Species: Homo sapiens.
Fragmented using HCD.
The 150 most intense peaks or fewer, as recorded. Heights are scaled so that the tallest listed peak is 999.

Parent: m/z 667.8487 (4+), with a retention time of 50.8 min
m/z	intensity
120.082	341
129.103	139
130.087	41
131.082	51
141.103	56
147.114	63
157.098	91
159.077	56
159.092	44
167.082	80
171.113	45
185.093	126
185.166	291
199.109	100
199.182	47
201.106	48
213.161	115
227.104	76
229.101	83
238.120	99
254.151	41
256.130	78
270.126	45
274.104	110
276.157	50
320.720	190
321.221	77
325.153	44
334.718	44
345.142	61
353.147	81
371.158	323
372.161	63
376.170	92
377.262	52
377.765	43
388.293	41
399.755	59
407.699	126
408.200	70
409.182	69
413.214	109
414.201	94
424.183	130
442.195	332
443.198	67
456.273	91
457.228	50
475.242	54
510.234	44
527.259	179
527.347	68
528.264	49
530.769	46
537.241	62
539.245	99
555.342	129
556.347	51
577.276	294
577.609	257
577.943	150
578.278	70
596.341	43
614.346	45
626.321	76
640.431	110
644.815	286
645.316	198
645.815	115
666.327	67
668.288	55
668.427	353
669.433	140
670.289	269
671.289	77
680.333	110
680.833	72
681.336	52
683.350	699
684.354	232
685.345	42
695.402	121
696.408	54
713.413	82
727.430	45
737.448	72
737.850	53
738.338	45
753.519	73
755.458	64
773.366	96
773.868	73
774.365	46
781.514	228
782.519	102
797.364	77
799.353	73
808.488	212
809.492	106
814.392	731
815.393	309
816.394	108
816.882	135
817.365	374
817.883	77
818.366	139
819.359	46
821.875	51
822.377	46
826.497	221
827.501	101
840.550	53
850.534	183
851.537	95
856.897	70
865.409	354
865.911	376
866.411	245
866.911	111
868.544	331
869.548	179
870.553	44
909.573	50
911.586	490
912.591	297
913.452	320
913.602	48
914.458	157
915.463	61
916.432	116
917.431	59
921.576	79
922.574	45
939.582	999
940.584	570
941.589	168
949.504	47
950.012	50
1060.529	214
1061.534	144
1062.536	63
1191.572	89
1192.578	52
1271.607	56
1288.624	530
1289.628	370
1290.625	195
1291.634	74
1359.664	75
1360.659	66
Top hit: [+43.0058]-GAKRVIISAPSADAPMFVMGVNHEK
How sure: firm, 99%
Modifications: carbamylation on the N-terminus | Formula: C116H190N34O34S2 | Calculated mass: 2667.3625 Da | Precursor error: +1.2 ppm | Measured neutral mass: 2667.366 Da
Peaks accounted for:
* 120.082 = imm(F)
* 129.103 = y1-H2O
* 130.087 = y1-NH3
* 131.082 = int(SA-CO)
* 147.114 = y1
* 157.098 = int(GV)
* 159.077 = int(SA)
* 167.082 = int(PS-H2O)
* 185.093 = int(PS)
* 185.166 = int(VI-CO)
* 201.106 = int(PM-CO)
* 213.161 = int(VI)
* 229.101 = int(PM)
* 238.120 = int(SAP-H2O)
* 256.130 = int(SAP)
* 274.104 = int(SAD)
* 276.157 = y2
* 334.718 = b6^2
* 345.142 = int(SADA)
* 371.158 = int(PSAD)
* 372.161 = int(PSAD) isotope
* 376.170 = int(PMF)
* 407.699 = y7^2
* 408.200 = int(GVNH)
* 413.214 = y3
* 442.195 = int(PSADA)
* 443.198 = int(PSADA) isotope
* 456.273 = b4
* 475.242 = int(PMFV)
* 510.234 = y4-NH3
* 527.259 = y4
* 527.347 = a5
* 528.264 = y4 isotope
* 530.769 = y9^2
* 539.245 = int(PSADAP)
* 555.342 = b5
* 556.347 = b5 isotope
* 577.276 = y16^3
* 577.609 = y16^3 isotope
* 577.943 = y16^3 2nd isotope
* 578.278 = y16^3 3rd isotope
* 644.815 = y11^2
* 645.316 = y11^2 isotope
* 645.815 = y11^2 2nd isotope
* 680.333 = y12^2
* 680.833 = y12^2 isotope
* 681.336 = y12^2 2nd isotope
* 683.350 = y6
* 684.354 = y6 isotope
* 737.850 = y13^2
* 773.366 = y14^2
* 773.868 = y14^2 isotope
* 774.365 = y14^2 2nd isotope
* 781.514 = b7
* 782.519 = b7 isotope
* 797.364 = y7-NH3
* 814.392 = y7
* 815.393 = y7 isotope
* 816.394 = y7 2nd isotope
* 816.882 = y15^2
* 840.550 = a8
* 850.534 = b8-H2O
* 851.537 = b8-H2O isotope
* 856.897 = y16-NH3^2
* 865.409 = y16^2
* 865.911 = y16^2 isotope
* 866.411 = y16^2 2nd isotope
* 866.911 = y16^2 3rd isotope
* 868.544 = b8
* 869.548 = b8 isotope
* 870.553 = b8 2nd isotope
* 911.586 = a9
* 912.591 = a9 isotope
* 913.452 = y8
* 913.602 = a9 2nd isotope
* 914.458 = y8 isotope
* 915.463 = y8 2nd isotope
* 939.582 = b9
* 940.584 = b9 isotope
* 941.589 = b9 2nd isotope
* 1060.529 = y9
* 1061.534 = y9 isotope
* 1062.536 = y9 2nd isotope
* 1191.572 = y10
* 1192.578 = y10 isotope
* 1271.607 = y11-NH3
* 1288.624 = y11
* 1289.628 = y11 isotope
* 1290.625 = y11 2nd isotope
* 1291.634 = y11 3rd isotope
* 1359.664 = y12
* 1360.659 = y12 isotope